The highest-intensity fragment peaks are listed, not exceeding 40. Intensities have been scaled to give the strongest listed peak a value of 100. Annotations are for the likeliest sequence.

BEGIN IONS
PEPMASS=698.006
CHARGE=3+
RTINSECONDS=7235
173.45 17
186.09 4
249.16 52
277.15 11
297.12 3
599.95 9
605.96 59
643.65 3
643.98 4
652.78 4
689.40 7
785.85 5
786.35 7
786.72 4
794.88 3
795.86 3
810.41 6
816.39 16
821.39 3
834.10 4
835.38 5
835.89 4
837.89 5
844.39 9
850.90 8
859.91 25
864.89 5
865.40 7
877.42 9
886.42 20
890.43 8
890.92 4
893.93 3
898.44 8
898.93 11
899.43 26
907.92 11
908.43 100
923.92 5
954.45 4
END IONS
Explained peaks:
  186.09 int. GGA
  249.16 a2
  277.15 b2
  605.96 y19³⁺
  643.65 y20³⁺
  643.98 y20³⁺+i
  689.40 y7
  816.39 y17²⁺
  850.90 y18-H2O²⁺
  859.91 y18²⁺
  899.43 y19-H2O²⁺
  908.43 y19²⁺
Suggested sequence: YLPSGGAGTLGYEVPAAFGVK with a calcium ion in place of two protons (+37.947 Da) (unlocalised) (25%)
Precursor neutral mass: 2090.996 Da

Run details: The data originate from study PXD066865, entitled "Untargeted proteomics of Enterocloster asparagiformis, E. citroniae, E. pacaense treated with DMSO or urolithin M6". Anaerobic cultures treated 4 h with 50 µM urolithin M6 or DMSO; cells pelleted, PBS-washed, sonicated in Tris/NaCl lysis buffer with protease inhibitors; soluble proteins analysed by untargeted LC-MS/MS on an Orbitrap Fusion. Sample details: material: cell lysate; treatment: vehicle (DMSO); time: 4 h. Proteolysis was carried out with trypsin. The mass spectrometer was Orbitrap Fusion.